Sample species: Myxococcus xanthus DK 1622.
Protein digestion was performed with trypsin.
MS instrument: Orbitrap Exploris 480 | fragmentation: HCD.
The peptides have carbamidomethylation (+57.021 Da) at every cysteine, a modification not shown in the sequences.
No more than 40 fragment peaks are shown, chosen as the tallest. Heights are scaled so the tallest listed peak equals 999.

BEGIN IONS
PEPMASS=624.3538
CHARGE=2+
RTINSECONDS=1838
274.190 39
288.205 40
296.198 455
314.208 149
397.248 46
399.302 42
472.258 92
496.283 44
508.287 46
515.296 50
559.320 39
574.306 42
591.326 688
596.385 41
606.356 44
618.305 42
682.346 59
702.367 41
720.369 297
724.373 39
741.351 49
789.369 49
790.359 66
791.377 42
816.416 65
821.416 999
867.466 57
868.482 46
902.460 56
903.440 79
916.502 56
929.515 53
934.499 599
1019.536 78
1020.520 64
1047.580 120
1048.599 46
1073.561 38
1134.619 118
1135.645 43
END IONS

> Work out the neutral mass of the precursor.
Using (m/z − 1.00728) × 2, the mass is 1246.693 Da.

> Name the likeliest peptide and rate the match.
LSILTEPFATR
ID confidence: 0.99

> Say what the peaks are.
y5 (591.326), y6 (720.369), y7 (821.416), y8 (934.499), y9 (1047.580), y10 (1134.619), b3 (314.208), b3-H2O (296.198)